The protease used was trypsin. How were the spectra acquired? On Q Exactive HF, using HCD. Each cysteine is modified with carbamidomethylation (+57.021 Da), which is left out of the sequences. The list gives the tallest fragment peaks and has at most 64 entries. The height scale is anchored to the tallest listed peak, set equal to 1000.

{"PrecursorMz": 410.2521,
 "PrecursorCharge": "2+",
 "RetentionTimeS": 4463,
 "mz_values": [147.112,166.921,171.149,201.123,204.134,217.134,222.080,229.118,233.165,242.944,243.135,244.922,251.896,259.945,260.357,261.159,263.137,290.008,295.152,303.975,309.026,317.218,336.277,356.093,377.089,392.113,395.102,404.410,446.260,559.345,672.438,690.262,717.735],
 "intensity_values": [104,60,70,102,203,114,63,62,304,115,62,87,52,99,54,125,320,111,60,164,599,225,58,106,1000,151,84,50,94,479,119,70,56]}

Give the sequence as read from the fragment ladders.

The 2+ precursor ion, m/z 410.2521, has neutral mass 818.490 Da.

Stepping through the y ions from the C-terminus, beginning from water plus a proton (19.018):
y1 147.112: +128.094 = K
y2 204.134: +57.022 = G
y3 317.218: +113.084 = L/I
y4 446.260: +129.042 = E
y5 559.345: +113.085 = L/I
What is left from the last y ion to MH+: 260.15 = a mass that would fit F + L/I

Together the steps give {260.15}LELGK, with each open stretch written as its mass. L is written for L/I.

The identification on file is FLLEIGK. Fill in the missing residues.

260.15: FL, 260.152 by calculation
Its calculated mass is 818.490 Da, and the precursor gives 818.490.

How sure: secure
Peak annotations: y1 = 147.112; y2 = 204.134; y3 = 317.218; y4 = 446.260; y5 = 559.345; b2 = 261.159; a2 = 233.165